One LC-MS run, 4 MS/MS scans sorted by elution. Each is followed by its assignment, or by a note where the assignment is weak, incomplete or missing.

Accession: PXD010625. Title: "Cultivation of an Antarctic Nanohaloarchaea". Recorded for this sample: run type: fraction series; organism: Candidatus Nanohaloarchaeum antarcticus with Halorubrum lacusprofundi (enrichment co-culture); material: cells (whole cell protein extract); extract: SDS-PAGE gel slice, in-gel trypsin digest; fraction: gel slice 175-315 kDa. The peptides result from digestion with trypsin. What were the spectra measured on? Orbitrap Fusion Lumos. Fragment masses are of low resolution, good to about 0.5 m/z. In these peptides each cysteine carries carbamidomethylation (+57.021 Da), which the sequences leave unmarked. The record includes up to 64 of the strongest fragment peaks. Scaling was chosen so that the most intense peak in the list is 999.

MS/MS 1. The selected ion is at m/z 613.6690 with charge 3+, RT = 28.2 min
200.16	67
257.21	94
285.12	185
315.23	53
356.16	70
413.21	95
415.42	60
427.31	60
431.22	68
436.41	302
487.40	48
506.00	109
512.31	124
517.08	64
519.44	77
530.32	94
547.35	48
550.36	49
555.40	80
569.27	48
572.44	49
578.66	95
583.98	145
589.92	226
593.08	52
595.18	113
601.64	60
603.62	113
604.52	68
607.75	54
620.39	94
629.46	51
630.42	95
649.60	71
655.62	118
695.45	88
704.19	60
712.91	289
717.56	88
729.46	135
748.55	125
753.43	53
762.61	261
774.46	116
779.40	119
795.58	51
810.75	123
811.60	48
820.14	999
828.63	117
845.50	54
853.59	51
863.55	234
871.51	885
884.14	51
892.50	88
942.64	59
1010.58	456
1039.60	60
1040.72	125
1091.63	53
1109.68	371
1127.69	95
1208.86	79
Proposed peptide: AKDVDTVVFDKTGTLTK via the M+1 peak 0.99
Matched intensity: 51%; Residues the ladder does not order: G13-K17
Fragment ions: 519.44 [y5] | 620.39 [y6] | 748.55 [y7] | 863.55 [y8] | 1010.58 [y9] | 506.00 [y9²⁺] | 1109.68 [y10] | 555.40 [y10²⁺] | 1208.86 [y11] | 655.62 [y12²⁺] | 712.91 [y13²⁺] | 762.61 [y14²⁺] | 820.14 [y15²⁺] | 884.14 [y16²⁺] | 589.92 [y16³⁺] | 200.16 [b2] | 315.23 [b3] | 630.42 [b6] | 729.46 [b7] | 828.63 [b8] | 845.50 [y8-H2O] | 1091.63 [y10-H2O] | 753.43 [y14-H2O²⁺] | 512.31 [b5-NH3]

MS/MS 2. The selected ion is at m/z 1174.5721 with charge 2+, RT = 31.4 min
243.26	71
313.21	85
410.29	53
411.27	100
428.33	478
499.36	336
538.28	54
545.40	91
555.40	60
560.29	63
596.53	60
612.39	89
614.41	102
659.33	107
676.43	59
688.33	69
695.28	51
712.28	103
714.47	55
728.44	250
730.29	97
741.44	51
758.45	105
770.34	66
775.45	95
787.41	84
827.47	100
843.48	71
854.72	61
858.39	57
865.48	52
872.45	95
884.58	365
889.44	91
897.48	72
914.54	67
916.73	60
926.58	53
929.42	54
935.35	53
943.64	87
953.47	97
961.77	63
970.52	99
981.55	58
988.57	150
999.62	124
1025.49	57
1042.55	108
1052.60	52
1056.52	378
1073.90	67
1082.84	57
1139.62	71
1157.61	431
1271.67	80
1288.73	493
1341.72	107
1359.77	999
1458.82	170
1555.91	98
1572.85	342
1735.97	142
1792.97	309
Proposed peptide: ALQNQGYNVAMTGDGVNDAPALK via the M+1 peak 0.99
Matched intensity: 78%; Residues the ladder does not order: A1-Q3, N4-Q5, P20-K23
Fragment ions: 428.33 [y4] | 499.36 [y5] | 614.41 [y6] | 728.44 [y7] | 827.47 [y8] | 884.58 [y9] | 999.62 [y10] | 1056.52 [y11] | 1157.61 [y12] | 1288.73 [y13] | 1359.77 [y14] | 1458.82 [y15] | 730.29 [y15²⁺] | 1572.85 [y16] | 1735.97 [y17] | 1792.97 [y18] | 313.21 [b3] | 555.40 [b5] | 612.39 [b6] | 775.45 [b7] | 889.44 [b8] | 988.57 [b9] | 243.26 [y2-NH3] | 411.27 [y4-NH3] | 596.53 [y6-H2O] | 981.55 [y10-H2O] | 1139.62 [y12-H2O] | 1271.67 [y13-NH3] | 1341.72 [y14-H2O] | 1555.91 [y16-NH3] | 410.29 [b4-NH3] | 538.28 [b5-NH3] | 758.45 [b7-NH3] | 872.45 [b8-NH3] | 970.52 [b9-H2O] | 1042.55 [b10-NH3]

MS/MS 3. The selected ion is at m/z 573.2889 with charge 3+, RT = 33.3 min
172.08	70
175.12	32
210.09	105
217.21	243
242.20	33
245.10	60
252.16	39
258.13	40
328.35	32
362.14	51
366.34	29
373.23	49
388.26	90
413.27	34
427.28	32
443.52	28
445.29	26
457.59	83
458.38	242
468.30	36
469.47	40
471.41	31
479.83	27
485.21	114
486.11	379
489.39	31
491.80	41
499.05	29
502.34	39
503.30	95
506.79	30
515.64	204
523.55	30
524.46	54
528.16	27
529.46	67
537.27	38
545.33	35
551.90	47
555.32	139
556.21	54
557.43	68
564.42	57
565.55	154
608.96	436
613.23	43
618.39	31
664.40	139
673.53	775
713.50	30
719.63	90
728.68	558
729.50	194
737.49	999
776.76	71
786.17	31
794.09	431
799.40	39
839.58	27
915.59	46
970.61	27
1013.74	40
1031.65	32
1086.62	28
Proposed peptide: MLQESVDALLDN[Deamidated]GRR 0.98
Precursor mass error: -0.9 ppm; Matched intensity: 56%; Residues the ladder does not order: A8-L10, G13-R14
Fragment ions: 175.12 [y1] | 388.26 [y3] | 503.30 [y4] | 618.39 [y5] | 915.59 [y8] | 458.38 [y8²⁺] | 515.64 [y9²⁺] | 565.55 [y10²⁺] | 608.96 [y11²⁺] | 673.53 [y12²⁺] | 737.49 [y13²⁺] | 794.09 [y14²⁺] | 245.10 [b2] | 373.23 [b3] | 502.34 [b4] | 664.40 [y12-H2O²⁺] | 217.21 [a2]

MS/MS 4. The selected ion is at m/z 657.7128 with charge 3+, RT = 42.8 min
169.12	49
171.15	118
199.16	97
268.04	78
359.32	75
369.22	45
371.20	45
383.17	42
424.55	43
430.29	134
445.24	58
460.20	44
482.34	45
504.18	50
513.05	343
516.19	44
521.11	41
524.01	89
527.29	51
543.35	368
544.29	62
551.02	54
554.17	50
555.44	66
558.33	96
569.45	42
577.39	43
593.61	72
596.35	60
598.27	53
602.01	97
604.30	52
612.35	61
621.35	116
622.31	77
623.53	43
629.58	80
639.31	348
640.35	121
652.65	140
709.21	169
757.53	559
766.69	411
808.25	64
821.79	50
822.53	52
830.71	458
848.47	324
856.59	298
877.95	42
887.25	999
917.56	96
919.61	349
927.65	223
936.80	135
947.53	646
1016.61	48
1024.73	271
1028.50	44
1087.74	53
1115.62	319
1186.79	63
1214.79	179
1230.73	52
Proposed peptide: none found